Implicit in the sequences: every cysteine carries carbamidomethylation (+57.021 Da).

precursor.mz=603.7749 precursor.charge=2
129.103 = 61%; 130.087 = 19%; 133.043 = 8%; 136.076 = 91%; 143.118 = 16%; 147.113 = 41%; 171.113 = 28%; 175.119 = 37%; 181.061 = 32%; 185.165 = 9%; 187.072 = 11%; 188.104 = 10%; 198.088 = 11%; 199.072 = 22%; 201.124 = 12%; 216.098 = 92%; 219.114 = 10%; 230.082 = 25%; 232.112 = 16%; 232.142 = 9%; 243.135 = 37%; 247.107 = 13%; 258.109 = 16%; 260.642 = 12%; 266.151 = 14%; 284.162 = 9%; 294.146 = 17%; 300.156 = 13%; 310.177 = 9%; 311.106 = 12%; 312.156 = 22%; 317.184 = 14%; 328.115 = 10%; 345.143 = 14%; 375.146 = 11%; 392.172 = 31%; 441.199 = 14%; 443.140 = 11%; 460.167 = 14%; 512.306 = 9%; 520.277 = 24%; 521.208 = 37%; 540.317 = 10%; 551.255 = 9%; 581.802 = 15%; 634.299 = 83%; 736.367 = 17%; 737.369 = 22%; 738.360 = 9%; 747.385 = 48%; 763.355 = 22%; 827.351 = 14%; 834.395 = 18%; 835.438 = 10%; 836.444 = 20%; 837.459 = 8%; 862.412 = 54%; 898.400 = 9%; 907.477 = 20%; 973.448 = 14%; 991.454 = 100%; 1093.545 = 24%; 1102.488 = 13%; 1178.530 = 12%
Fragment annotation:
  175.119 y(1) +R
  232.142 y(2) +G
  392.172 y(3) +C
  634.299 y(5) +LE
  747.385 y(6) +I
  862.412 y(7) +D
  991.454 y(8) +E
  216.098 b(2) +SQ
  345.143 b(3) +E
  460.167 b(4) +D
  375.146 y(3)-NH3
  973.448 y(8)-H2O
  1102.488 y(9)-NH3
  551.255 y(9)-H2O²⁺
  198.088 b(2)-H2O
  199.072 b(2)-NH3
  328.115 b(3)-NH3
  443.140 b(4)-NH3
  188.104 a(2)
  243.135 int LE
  258.109 int QE
  133.043 C(cam) immonium
Top hit: SQEDILECGR [very strong, 99%]
Elemental formula: C47H79N15O20S
Theoretical neutral mass: 1205.5347 Da
Mass error: +0.5 ppm
Matched intensity: 44%
Backbone bonds with an ion: 7 of 9
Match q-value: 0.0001
Precursor neutral mass: 1205.535 Da
Order taken from the database: S1-Q2, L6-E7

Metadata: The sample is from Bombyx mori. Sample conditions: material: whole animal; time: pupa, day 3 post-pupation; stage: pupa. The proteins were cleaved with trypsin. Instrument and fragmentation method: Orbitrap Exploris 480, HCD.